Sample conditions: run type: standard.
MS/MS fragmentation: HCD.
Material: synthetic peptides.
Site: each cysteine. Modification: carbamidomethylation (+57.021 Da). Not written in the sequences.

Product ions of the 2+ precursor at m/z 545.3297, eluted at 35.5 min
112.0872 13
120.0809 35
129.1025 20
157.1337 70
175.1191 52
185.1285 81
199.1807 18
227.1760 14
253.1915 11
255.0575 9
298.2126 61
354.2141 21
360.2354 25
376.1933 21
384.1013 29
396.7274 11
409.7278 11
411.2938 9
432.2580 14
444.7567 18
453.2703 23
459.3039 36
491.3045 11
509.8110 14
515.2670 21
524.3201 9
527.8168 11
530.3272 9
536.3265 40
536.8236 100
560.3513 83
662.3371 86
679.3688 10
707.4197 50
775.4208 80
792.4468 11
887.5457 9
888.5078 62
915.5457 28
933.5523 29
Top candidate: ALLLFRSNR (prob. 0.99)
Formula: C49H84N16O12 | Calculated monoisotopic mass: 1088.6455 Da | Mass error: -0.6 ppm | Cleavages seen: 6 of 8 | Measured neutral mass: 1088.645 Da | Stretches of unproven order: F5-R6, S7-N8
Labelled peaks:
112.0872 13 imm(R-NH3)
120.0809 35 imm(F)
129.1025 20 ?
157.1337 70 a2
175.1191 52 y1
185.1285 81 b2
199.1807 18 int(LL-CO)
227.1760 14 int(LL)
253.1915 11 ?
255.0575 9 ?
298.2126 61 b3
354.2141 21 ?
360.2354 25 ?
376.1933 21 y3
384.1013 29 ?
396.7274 11 y6++
409.7278 11 ?
411.2938 9 b4
432.2580 14 ?
444.7567 18 y7-NH3++
453.2703 23 y7++
459.3039 36 ?
491.3045 11 ?
509.8110 14 y8++
515.2670 21 y4-NH3
524.3201 9 ?
527.8168 11 ?
530.3272 9 ?
536.3265 40 precursor-H2O++
536.8236 100 ?
560.3513 83 ?
662.3371 86 y5-NH3
679.3688 10 y5
707.4197 50 ?
775.4208 80 y6-NH3
792.4468 11 y6
887.5457 9 a8
888.5078 62 y7-NH3
915.5457 28 b8
933.5523 29 ?